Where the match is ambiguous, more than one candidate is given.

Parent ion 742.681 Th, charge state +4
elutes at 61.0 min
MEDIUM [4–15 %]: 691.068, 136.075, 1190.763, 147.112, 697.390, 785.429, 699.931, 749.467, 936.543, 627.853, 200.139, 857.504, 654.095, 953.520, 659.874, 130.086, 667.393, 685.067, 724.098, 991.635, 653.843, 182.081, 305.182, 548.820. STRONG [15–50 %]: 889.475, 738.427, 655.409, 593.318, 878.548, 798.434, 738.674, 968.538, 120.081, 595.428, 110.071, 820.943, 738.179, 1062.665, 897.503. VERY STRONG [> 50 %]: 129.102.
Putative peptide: VRLLLPGELAKHAVSEGTKAVTKYTSAK
Est. probability: 99%
Alternatives: nothing close
Mods: none
Formula: C133H227N37O39
Backbone bonds with an ion: 16 of 27
Neutral mass: 2966.695 Da
Peak labels: y1-H2O at 129.102, y17++ at 889.475, precursor-NH3++++ at 738.427, b12-H2O++ at 655.409, y17+++ at 593.318, b8 at 878.548, y7 at 798.434, precursor-NH3++++ 13C at 738.674, y9 at 968.538, b2-NH3++ at 120.081, b5 at 595.428, imm. H at 110.071, y16++ at 820.943, precursor-H2O++++ at 738.179, b10 at 1062.665, y8 at 897.503, b20+++ at 691.068, imm. Y at 136.075, b11 at 1190.763, y1 at 147.112, y6 at 697.390, y15++ at 785.429, b13++ at 699.931, b14++ at 749.467, b18++ at 936.543, y12++ at 627.853, y2-H2O at 200.139, b16++ at 857.504, y18++ at 953.520, y1-NH3 at 130.086, b19+++ at 667.393, b21+++ at 724.098, b9 at 991.635, y3 at 305.182, y10++ at 548.820

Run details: Sample source (organism): Homo sapiens. Ions fragmented via HCD.